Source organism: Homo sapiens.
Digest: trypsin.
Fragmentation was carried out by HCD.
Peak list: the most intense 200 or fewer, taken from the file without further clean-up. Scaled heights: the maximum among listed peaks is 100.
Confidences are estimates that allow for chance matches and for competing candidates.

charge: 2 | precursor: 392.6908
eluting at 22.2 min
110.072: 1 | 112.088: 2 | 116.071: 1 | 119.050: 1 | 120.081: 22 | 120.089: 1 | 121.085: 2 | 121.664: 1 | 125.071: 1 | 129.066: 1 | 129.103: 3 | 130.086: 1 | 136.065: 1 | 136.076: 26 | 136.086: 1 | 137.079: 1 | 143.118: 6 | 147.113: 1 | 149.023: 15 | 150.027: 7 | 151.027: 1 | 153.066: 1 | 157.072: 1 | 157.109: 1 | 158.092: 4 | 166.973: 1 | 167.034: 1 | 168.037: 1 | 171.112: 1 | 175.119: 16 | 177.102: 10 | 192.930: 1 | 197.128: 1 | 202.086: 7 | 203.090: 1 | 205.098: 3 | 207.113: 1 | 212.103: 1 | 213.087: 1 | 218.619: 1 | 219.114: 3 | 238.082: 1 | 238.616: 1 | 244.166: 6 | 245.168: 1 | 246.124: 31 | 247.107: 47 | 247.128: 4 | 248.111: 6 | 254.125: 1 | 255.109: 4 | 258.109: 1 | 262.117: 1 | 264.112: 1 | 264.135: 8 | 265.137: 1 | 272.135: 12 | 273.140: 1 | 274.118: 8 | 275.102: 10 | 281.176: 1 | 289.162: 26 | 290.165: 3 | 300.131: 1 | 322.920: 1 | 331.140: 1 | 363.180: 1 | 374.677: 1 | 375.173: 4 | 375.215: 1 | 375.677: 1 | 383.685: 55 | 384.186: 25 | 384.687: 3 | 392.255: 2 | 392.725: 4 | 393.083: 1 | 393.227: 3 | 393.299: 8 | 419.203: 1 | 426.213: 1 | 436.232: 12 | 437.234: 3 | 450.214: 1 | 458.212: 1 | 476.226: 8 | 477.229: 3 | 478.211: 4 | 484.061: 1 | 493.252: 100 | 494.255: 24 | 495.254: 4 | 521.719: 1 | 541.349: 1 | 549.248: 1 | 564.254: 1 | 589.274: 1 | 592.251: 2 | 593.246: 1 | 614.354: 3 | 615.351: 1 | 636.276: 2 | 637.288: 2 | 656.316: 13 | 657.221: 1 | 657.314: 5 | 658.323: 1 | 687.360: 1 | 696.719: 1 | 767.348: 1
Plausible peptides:
  QYGFNR, probability 99%
Elemental formula: C35H49N11O10 | Monoisotopic mass: 783.3664 Da | Precursor error: +0.8 ppm | Cleavages seen: 5 of 5 | Protein match: Beta-1,4-glucuronyltransferase 1 (B4GAT1, O43505) | Position in protein: 344-349 | Taxon: Homo sapiens | Measured neutral mass: 783.367 Da
Peaks accounted for: 493.252 -> y4+, 383.685 -> parent-H2O++, 289.162 -> y2+, 136.076 -> imm(Y), 384.186 -> parent-H2O++ M+1, 494.255 -> y4+ M+1, 120.081 -> imm(F), 175.119 -> y1+, 656.316 -> y5+, 436.232 -> y3+, 272.135 -> y2-NH3+, 275.102 -> b2-NH3+, 177.102 -> internal GF-CO, 476.226 -> y4-NH3+, 264.135 -> a2+, 274.118 -> b2-H2O+, 657.314 -> y5+ M+1, 478.211 -> b4-H2O+, 495.254 -> y4+ M+2, 158.092 -> y1-NH3+, 384.687 -> parent-H2O++ M+2, 205.098 -> internal GF, 437.234 -> y3+ M+1, 290.165 -> y2+ M+1, 477.229 -> y4-NH3+ M+1, 121.085 -> imm(F) M+1, 112.088 -> imm(R-NH3), 592.251 -> b5-H2O+, 137.079 -> imm(Y) M+1, 331.140 -> b3-H2O+, 419.203 -> y3-NH3+, 273.140 -> y2-NH3+ M+1, 238.616 -> y4-NH3++, 658.323 -> y5+ M+2, 265.137 -> a2+ M+1, 262.117 -> internal FN, 157.109 -> y1-H2O+